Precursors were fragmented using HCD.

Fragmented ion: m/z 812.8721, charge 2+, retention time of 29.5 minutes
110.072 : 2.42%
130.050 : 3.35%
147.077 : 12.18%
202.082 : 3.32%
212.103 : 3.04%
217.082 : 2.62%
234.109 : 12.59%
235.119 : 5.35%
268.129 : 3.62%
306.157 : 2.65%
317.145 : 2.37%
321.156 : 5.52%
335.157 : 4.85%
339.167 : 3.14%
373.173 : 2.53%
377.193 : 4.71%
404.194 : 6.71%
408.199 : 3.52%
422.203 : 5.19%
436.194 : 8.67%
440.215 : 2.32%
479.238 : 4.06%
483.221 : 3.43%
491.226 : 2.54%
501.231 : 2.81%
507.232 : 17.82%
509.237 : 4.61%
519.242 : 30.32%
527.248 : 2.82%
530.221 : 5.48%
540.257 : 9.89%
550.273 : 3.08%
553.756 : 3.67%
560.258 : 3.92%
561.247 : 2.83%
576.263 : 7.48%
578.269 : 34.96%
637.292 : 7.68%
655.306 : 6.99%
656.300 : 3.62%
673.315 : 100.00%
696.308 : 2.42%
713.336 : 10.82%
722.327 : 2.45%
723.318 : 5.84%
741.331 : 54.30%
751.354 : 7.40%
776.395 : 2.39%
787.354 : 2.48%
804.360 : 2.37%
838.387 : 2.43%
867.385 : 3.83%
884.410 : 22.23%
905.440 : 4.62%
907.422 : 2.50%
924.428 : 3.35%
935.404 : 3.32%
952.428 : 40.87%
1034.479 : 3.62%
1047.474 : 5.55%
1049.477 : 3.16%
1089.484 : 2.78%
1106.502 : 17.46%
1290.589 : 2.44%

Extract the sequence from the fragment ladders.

From precursor m/z 812.8721 and charge 2+, the neutral mass comes to 1623.730 Da.

We read the y series from the C-terminus, starting from water plus a proton (19.018):
y1 147.077: +128.059 = Q
y2 234.109: +87.032 = S
y3 335.157: +101.048 = T
y5 519.242: +184.085 = a gap that could be P + S
y6 576.263: +57.021 = G
y7 673.315: +97.052 = P
y8 787.354: +114.039 = N
y9 884.410: +97.056 = P
y10 1047.474: +163.064 = Y
End of the y ladder to MH+: 577.26 = an unread stretch

b ions read from the N-terminal end; the starting point is a proton (1.007):
b2 202.082: +201.075 = a gap that could be N + S
b4 436.194: +234.112 = a gap that could be A + Y, or F + S, or H + P
b5 507.232: +71.038 = A
b6 578.269: +71.037 = A
b7 741.331: +163.062 = Y
b8 838.387: +97.056 = P
b9 952.428: +114.041 = N
b10 1049.477: +97.049 = P
b11 1106.502: +57.025 = G
b13 1290.589: +184.087 = a gap that could be P + S
What is left from the last b ion to MH+ less water: 316.14 = a gap that could be C(+57.02) + R

Result: {201.075}{234.112}AAYPNPG{184.087}TSQ, incomplete where a mass is shown.

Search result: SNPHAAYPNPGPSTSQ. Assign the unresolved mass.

Gap 201.075 -> SN (201.075)
Gap 234.112 -> PH (234.112)
Gap 184.087 -> PS (184.085)
Total: 1623.728 Da calculated, 1623.730 Da from the precursor.

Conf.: 0.99
Assigned peaks:
y1 147.077
y2 234.109
y3 335.157
y5 519.242
y6 576.263
y7 673.315
y8 787.354
y9 884.410
y10 1047.474
b2 202.082
b4 436.194
b5 507.232
b6 578.269
b7 741.331
b8 838.387
b9 952.428
b10 1049.477
b11 1106.502
b11++ 553.756
b13 1290.589
y1-NH3 130.050
y2-NH3 217.082
y3-H2O 317.145
y5-H2O 501.231
y7-H2O 655.306
y9-NH3 867.385
b6-H2O 560.258
b6-NH3 561.247
b7-H2O 723.318
b9-NH3 935.404
b11-NH3 1089.484
a4 408.199
a5 479.238
a6 550.273
a7 713.336
a9 924.428
prec-NH3++ 804.360
internal-NP 212.103
internal-PH 235.119
internal-PHA 306.157
internal-PGPS 339.167
internal-PSTS 373.173
internal-PHAA 377.193
internal-PGPST 440.215
internal-PGPSTS 527.248
internal-PHAAY 540.257
Imm-H 110.072